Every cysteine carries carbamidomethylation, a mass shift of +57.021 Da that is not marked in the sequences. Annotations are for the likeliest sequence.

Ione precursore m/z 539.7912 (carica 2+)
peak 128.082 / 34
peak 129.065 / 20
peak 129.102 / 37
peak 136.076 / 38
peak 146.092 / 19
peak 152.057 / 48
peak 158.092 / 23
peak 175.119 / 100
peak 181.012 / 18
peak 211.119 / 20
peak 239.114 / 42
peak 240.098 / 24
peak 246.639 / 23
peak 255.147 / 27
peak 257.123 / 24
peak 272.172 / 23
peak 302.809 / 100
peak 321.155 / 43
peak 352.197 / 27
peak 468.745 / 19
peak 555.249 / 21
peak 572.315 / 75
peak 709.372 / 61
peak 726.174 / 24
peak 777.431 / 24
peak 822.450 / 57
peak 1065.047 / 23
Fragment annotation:
175.119,y1+ +R
272.172,y2+ +P
572.315,y5+ +AQT
709.372,y6+ +H
822.450,y7+ +L
257.123,b2+ +QQ
158.092,y1-NH3+
255.147,y2-NH3+
239.114,b2-H2O+
240.098,b2-NH3+
352.197,b3-H2O+
Plausible peptides:
- QQLHAQTPR 0.99
Modifications: none; Chemical formula: C45H75N17O14; Theoretical neutral mass: 1077.5679 Da; Precursor error: -0.1 ppm; Backbone bonds with an ion: 5 of 8; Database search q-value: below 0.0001; From protein: Exoribonuclease 2 (rnb, B4EW02); Organism: Proteus mirabilis; Observed mass: 1077.568 Da; Order not fixed by the main ion series: A5-T7

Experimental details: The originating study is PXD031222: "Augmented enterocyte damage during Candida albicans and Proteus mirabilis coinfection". Species in the dataset: Candida albicans and Proteus mirabilis HI4320. The study asks why coinfection of enterocytes with Candida albicans and Proteus mirabilis causes more host cell damage than either microbe alone. For proteomics, P. mirabilis was grown in plain cell culture medium (KBM) or in Candida-conditioned KBM (CCM) for 5 h. Bacterial pellets (proteome) and supernatants (secretome) were analysed to compare hemolysin HpmA abundance. The proteins underwent trypsin digestion. Run on Q Exactive HF.